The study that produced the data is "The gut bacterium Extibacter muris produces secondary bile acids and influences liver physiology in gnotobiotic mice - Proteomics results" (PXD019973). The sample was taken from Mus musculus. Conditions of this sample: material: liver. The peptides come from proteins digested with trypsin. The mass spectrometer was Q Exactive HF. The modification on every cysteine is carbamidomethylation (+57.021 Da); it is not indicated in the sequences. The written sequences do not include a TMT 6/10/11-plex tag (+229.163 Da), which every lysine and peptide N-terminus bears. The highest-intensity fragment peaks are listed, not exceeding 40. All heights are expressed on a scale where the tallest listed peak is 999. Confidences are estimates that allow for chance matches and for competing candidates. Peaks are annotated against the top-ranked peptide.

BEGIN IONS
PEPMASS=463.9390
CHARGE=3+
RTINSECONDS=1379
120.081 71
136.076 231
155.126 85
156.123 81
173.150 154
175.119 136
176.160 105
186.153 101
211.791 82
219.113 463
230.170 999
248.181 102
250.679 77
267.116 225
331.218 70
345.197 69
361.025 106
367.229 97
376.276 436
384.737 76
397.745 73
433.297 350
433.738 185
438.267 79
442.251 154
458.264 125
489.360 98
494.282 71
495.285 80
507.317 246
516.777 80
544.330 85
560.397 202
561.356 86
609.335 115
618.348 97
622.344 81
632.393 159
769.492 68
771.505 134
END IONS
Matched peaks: tag ion = 230.170 | y1 = 376.276 | y2 = 507.317 | b5-NH3²⁺ = 433.738 | b5²⁺ = 442.251 | precursor-NH3³⁺ = 458.264 | y3 = 622.344 | b4²⁺ = 384.737
Top candidate: RRPEDMK [95%]
Modifications: only the fixed ones
Elemental formula: C53[13C]8H106N16[15N]2O16S
Theoretical neutral mass: 1388.7964 Da
Matched intensity: 36%
Backbone bonds with an ion: 3 of 6
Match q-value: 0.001
Source protein: Oxygen-dependent coproporphyrinogen-III oxidase, mitochondrial (Cpox, P36552)
Observed mass: 1388.795 Da